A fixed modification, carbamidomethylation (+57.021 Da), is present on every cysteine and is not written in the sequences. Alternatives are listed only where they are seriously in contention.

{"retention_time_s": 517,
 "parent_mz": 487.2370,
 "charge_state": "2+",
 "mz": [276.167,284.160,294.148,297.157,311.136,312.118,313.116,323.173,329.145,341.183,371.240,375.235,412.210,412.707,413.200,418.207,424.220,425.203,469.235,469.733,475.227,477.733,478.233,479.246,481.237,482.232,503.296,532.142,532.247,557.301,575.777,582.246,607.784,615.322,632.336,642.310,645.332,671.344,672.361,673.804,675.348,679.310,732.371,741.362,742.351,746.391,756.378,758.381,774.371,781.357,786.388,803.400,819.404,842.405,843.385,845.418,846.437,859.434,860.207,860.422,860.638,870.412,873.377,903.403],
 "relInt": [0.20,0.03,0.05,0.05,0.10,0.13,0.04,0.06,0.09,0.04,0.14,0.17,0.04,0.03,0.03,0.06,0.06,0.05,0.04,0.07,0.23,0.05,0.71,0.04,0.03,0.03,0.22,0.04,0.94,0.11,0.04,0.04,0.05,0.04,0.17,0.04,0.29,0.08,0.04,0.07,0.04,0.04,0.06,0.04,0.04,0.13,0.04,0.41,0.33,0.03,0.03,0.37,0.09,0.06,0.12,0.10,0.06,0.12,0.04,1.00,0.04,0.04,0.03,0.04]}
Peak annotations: 418.207 [y4], 475.227 [y5 +G], 532.247 [y6 +G], 645.332 [y7 +L], 323.173 [y7++], 774.371 [y8 +E], 845.418 [y9 +A], 329.145 [b3 +QAE], 756.378 [y8-H2O], 311.136 [b3-H2O], 312.118 [b3-NH3], 424.220 [b4-H2O], 425.203 [b4-NH3], 481.237 [b5-H2O], 482.232 [b5-NH3], 781.357 [b9-H2O], 478.233 [parent-H2O++]
Interpretation: QAELGGGADR [99%]
Modified residues: none | Monoisotopic mass: 972.4625 Da | Precursor error: -3.1 ppm | Intensity explained: 41% | Precursor neutral mass: 972.459 Da
Another precursor seems to contribute: LTSNGEPVR, 2+, precursor 486.76. Ions: 371.240 [y3], 557.301 [y5], 671.344 [y6], 758.381 [y7]

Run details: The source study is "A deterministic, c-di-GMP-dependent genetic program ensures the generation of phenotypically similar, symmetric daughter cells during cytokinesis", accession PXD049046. The sample was taken from Myxococcus xanthus. Conditions of this sample: material: cells; treatment: biotin 100 µM and cephalexin 35 µg/ml; time: 4 h; medium: 1% CTT liquid medium; extract: streptavidin enrichment of biotinylated proteins, on-bead tryptic digest. The protein sample was treated with trypsin for digestion. Tandem mass spectra were obtained on Orbitrap Exploris 480 by means of HCD fragmentation.